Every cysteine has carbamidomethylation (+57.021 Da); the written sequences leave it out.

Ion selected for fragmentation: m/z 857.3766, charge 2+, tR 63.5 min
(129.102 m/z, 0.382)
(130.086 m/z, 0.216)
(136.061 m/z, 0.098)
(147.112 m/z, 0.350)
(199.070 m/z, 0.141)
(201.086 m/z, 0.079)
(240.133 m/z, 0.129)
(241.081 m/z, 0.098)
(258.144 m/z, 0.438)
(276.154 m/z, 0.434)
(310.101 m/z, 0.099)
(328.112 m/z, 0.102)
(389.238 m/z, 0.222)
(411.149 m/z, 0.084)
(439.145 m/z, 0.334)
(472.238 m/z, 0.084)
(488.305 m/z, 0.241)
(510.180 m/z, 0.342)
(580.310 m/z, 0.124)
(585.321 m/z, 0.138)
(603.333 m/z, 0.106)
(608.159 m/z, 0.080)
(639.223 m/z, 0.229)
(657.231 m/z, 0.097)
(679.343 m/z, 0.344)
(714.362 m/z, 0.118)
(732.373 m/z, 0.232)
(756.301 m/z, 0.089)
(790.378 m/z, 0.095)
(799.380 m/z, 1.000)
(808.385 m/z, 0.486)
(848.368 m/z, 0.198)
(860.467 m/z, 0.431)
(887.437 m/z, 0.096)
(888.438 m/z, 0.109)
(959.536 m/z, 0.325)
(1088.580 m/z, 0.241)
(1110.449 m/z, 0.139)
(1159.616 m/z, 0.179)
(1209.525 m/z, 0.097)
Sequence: EES(ph)EAEVKEDVIEK 99%
Molecular formula: C68H113N16O33P
Theoretical neutral mass: 1712.7394 Da
Precursor error: -0.4 ppm
Intensity explained: 66%
Bonds covered: 10 of 13
Residues the ladder does not order: E1-E4
Fragment matches: [(129.102, "y1-18"), (130.086, "y1-17"), (147.112, "y1"), (201.086, "int. EA"), (241.081, "b2-18"), (258.144, "y2-18"), (276.154, "y2"), (328.112, "b3-98"), (389.238, "y3"), (472.238, "int. VKED"), (488.305, "y4"), (580.310, "y10^2"), (585.321, "y5-18"), (603.333, "y5"), (608.159, "b5-18"), (657.231, "b6-98"), (679.343, "y12-98^2"), (714.362, "y6-18"), (732.373, "y6"), (756.301, "b7-98"), (808.385, "precursor-98^2"), (848.368, "precursor-18^2"), (860.467, "y7"), (959.536, "y8"), (1088.580, "y9"), (1159.616, "y10")]

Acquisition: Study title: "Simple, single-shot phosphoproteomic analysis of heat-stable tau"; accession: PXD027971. The study covers Macaca mulatta and Rattus norvegicus. The protease used was trypsin. The spectra were recorded on Q Exactive.